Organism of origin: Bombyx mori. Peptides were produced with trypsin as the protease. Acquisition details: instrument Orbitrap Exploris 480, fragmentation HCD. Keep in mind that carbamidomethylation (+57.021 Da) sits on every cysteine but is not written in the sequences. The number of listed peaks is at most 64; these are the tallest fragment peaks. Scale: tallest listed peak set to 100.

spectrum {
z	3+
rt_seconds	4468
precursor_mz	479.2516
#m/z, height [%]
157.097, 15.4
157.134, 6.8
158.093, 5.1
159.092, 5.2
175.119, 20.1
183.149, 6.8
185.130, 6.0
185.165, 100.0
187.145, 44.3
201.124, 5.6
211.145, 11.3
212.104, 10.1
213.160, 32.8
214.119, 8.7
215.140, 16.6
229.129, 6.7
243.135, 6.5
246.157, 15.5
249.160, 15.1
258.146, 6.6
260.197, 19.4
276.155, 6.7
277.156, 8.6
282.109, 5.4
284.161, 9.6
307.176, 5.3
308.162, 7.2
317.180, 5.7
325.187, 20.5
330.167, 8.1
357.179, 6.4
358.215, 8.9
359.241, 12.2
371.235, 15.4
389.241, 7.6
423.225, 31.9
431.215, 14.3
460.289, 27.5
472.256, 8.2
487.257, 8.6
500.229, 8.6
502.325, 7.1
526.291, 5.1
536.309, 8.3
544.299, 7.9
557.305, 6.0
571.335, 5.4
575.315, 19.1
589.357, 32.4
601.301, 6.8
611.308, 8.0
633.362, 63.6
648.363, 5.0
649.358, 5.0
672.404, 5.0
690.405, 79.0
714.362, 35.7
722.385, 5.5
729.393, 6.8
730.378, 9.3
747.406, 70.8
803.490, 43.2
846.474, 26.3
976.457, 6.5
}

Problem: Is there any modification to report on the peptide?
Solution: None.

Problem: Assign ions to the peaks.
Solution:
158.093 y(1)-NH3
175.119 y(1)
187.145 a(2)
215.140 b(2)
229.129 y(2)-NH3
246.157 y(2)
330.167 internal DTI
359.241 y(3)
431.215 b(7)++
460.289 y(4)
500.229 internal RPMD
557.305 y(5)-H2O
575.315 y(5)
611.308 y(10)++
714.362 b(6)
722.385 y(6)
976.457 b(8)

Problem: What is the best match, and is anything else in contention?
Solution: TIRPMDFDTIAR
How sure: 0.99
Other candidates: none

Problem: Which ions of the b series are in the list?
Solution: b2, b6, b7 and b8.

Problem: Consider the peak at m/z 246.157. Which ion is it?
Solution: m/z 246.157 is identified as y(2), representing the last 2 residues (AR), charge 1+.

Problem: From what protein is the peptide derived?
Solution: Pyruvate dehydrogenase E1 component subunit beta (733134, A0A8R2GB13), residues 270 to 281.